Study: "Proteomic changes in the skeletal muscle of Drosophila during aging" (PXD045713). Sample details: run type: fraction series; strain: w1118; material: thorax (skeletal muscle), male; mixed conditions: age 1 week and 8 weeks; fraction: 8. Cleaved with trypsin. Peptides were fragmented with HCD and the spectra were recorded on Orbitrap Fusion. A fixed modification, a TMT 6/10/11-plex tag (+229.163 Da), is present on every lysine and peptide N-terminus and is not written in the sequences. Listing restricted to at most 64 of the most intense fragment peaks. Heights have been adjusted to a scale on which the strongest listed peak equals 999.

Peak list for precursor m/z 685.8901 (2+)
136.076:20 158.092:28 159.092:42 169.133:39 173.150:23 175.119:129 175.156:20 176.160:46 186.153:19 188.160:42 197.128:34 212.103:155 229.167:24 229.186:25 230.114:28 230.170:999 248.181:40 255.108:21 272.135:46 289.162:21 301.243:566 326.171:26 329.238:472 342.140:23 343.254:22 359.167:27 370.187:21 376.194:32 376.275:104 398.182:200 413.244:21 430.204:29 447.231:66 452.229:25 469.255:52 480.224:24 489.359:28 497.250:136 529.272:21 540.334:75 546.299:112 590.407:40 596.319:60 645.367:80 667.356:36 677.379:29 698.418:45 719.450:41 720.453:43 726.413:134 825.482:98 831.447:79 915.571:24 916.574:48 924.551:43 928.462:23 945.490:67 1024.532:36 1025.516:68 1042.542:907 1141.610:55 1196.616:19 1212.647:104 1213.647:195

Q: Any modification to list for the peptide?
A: No, none.

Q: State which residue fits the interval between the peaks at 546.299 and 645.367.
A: Gap: 99.068 | Match: valine (V) | Residue mass: 99.068

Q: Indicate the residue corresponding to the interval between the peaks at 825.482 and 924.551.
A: For a gap of 99.069, the match is valine (V), with residue mass 99.068.

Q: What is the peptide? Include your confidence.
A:
- VPNWVVASNR [0.99]

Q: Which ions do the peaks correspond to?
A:
  158.09 y1-NH3
  159.09 imm W
  175.12 y1
  212.10 int(PN)
  230.17 cleaved tag
  272.14 y2-NH3
  289.16 y2
  301.24 a1
  329.24 b1
  359.17 y3-NH3
  376.19 y3
  398.18 int(PNW)
  430.20 y4-NH3
  447.23 y4
  497.25 int(PNWV)
  529.27 y5-NH3
  540.33 b3
  546.30 y5
  596.32 int(PNWVV)
  645.37 y6
  667.36 int(PNWVVA)
  677.38 parent-NH3 2+
  698.42 a4
  726.41 b4
  825.48 b5
  831.45 y7
  924.55 b6
  928.46 y8-NH3
  945.49 y8
  1024.53 y9-H2O
  1025.52 y9-NH3
  1042.54 y9

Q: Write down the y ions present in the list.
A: y1, y2, y3, y4, y5, y6, y7, y8 and y9.

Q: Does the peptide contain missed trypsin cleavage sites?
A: Zero missed sites.

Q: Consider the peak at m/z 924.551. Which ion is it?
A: m/z 924.551 corresponds to b6, i.e. the first 6 residues (VPNWVV), charge 1+.

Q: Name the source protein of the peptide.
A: Uncharacterized protein, isoform A (CG12822-PA, A1Z759), residues 315 to 324 (not unique: other genes encoding it, 1).